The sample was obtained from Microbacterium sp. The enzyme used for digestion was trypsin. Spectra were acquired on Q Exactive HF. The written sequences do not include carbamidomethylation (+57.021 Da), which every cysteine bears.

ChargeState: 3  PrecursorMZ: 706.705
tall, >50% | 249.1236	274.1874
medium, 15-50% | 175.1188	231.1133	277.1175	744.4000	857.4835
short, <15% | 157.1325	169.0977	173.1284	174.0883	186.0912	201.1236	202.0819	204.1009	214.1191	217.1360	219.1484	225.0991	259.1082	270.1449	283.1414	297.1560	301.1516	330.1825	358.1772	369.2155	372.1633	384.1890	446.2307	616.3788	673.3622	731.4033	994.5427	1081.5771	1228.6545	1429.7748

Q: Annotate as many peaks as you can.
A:
y1+ +R 175.1188
y2+ +V 274.1874
y4+ +GD 446.2307
y6+ +NI 673.3622
y7+ +A 744.4000
y8+ +L 857.4835
y9+ +H 994.5427
y10+ +S 1081.5771
b2+ +EF 277.1175
b2-H2O+ 259.1082
b3-H2O+ 358.1772
a2+ 249.1236
int(SL-CO) 173.1284
int(NS-CO) 174.0883
int(SL) 201.1236
int(NS) 202.0819
int(VN) 214.1191
int(SH) 225.0991
int(VNS-H2O) 283.1414
int(VNS) 301.1516

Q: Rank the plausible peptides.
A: EFVNSLSLFSHLANIGDVR - very high, 99%

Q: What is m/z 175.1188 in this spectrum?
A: At m/z 175.1188: y1+, corresponding to the last residue (R), charge 1+.

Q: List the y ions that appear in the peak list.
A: y1, y2, y4, y6, y7, y8, y9 and y10.